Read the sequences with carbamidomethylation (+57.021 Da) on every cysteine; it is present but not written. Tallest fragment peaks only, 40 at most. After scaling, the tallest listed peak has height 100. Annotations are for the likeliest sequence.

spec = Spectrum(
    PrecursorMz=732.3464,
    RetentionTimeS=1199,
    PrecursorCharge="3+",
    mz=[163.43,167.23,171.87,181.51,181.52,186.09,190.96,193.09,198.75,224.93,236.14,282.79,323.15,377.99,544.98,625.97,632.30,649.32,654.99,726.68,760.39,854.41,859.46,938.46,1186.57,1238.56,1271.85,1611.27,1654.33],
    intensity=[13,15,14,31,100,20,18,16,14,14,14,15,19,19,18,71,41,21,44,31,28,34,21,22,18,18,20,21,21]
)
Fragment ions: 625.97 (y(17)(3+)), 654.99 (y(18)(3+)), 632.30 (y(6)), 854.41 (y(15)(2+)), 726.68 (parent-17(3+)), 760.39 (y(7)), 938.46 (y(17)(2+)), 859.46 (y(8)), 1186.57 (y(11))
Candidate: MTSPAYEKTPDDVKAADAER
Match confidence: highly likely
Not ruled out: none
Modifications: none
Error: -1.7 ppm
Explained intensity: 41%
Organism: Chlamydomonas reinhardtii
Measured neutral mass: 2194.017 Da

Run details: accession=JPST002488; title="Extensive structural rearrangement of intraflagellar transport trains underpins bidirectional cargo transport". Derived from Chlamydomonas reinhardtii. The proteins had been digested by trypsin. The instrument was Orbitrap Eclipse.